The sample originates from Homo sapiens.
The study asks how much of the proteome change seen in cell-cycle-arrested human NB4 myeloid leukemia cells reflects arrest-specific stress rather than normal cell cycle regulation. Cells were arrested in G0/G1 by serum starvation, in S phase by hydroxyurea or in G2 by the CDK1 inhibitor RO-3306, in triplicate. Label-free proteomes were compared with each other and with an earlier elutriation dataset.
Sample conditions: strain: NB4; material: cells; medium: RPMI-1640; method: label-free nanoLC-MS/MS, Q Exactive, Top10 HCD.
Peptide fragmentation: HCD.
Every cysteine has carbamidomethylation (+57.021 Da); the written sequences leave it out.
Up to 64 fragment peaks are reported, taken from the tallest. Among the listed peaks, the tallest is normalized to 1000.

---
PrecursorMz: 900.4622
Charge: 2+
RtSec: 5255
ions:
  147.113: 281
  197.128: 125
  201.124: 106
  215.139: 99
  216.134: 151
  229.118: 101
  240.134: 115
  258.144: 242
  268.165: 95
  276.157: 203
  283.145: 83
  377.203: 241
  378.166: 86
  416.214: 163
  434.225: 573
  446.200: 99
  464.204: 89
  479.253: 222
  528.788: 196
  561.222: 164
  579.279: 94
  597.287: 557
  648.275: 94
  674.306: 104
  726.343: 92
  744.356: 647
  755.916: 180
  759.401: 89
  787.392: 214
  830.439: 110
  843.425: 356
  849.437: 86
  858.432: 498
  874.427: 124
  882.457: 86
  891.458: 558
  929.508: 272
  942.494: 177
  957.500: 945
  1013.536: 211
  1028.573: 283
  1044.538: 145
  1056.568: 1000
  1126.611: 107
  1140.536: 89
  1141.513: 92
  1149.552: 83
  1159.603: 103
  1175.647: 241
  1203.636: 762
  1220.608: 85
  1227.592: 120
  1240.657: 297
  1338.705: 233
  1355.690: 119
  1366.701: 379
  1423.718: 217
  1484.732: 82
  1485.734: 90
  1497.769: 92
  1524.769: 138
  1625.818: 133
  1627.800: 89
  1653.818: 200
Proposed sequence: SSDRDLLAVVFYGTEK
Est. probability: 99%
Elemental formula: C80H126N20O27
Calculated monoisotopic mass: 1798.9101 Da
Share of listed intensity explained: 81%
Cleavages seen: 13 of 15
Taxon: Homo sapiens
Order not shown by the fragments: S1-D3
Peak identities: 1056.568 (b10), 957.500 (b9), 1203.636 (b11), 744.356 (y6), 434.225 (y4), 891.458 (precursor-H2O++), 597.287 (y5), 858.432 (b8), 1366.701 (b12), 843.425 (y7), 1028.573 (a10), 147.113 (y1), 929.508 (a9), 258.144 (y2-H2O), 1175.647 (a11), 377.203 (y3), 1338.705 (a12), 479.253 (b9++), 1423.718 (b13), 787.392 (b7), 1013.536 (y9), 276.157 (y2), 1653.818 (b15), 528.788 (b10++), 755.916 (y13++), 942.494 (y8), 561.222 (b5), 416.214 (y4-H2O), 1524.769 (b14), 1625.818 (a15), 830.439 (a8), 1126.611 (y10), 201.124 (int DL-CO), 674.306 (b6), 229.118 (int DL), 446.200 (b4), 579.279 (y5-H2O), 726.343 (y6-H2O), 759.401 (a7)